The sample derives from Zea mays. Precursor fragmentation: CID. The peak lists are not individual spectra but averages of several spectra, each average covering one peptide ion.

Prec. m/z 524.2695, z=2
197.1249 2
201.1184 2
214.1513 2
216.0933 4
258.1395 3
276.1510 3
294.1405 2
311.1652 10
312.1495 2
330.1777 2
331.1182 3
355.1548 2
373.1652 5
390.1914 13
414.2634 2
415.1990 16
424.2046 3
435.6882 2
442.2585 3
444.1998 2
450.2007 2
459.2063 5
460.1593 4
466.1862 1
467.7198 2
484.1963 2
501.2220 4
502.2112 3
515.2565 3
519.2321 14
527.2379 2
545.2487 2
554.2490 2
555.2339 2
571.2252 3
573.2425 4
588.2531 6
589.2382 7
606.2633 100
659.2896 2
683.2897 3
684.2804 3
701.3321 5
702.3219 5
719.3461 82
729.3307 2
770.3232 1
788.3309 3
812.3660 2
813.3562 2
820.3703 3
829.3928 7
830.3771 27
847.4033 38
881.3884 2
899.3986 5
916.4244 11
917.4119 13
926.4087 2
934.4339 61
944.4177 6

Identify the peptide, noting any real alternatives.
LSQISENEK
Probability correct: 99%

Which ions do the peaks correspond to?
| m/z | ion |
|---|---|
| 276.1510 | y(2) |
| 390.1914 | y(3) |
| 519.2321 | y(4) |
| 606.2633 | y(5) |
| 719.3461 | y(6) |
| 847.4033 | y(7) |
| 424.2046 | y(7)++ |
| 934.4339 | y(8) |
| 467.7198 | y(8)++ |
| 201.1184 | b(2) |
| 442.2585 | b(4) |
| 258.1395 | y(2)-H2O |
| 373.1652 | y(3)-NH3 |
| 501.2220 | y(4)-H2O |
| 502.2112 | y(4)-NH3 |
| 588.2531 | y(5)-H2O |
| 589.2382 | y(5)-NH3 |
| 701.3321 | y(6)-H2O |
| 702.3219 | y(6)-NH3 |
| 829.3928 | y(7)-H2O |
| 830.3771 | y(7)-NH3 |
| 415.1990 | y(7)-H2O++ |
| 916.4244 | y(8)-H2O |
| 917.4119 | y(8)-NH3 |
| 459.2063 | y(8)-NH3++ |
| 311.1652 | b(3)-H2O |
| 312.1495 | b(3)-NH3 |
| 414.2634 | a(4) |
| 515.2565 | precursor-H2O++ |
| 216.0933 | int SQ |
| 331.1182 | int SEN |
| 444.1998 | int ISEN |
| 460.1593 | int SENE |

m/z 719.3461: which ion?
That peak, m/z 719.3461, is y(6): the last 6 residues (ISENEK), charge 1+.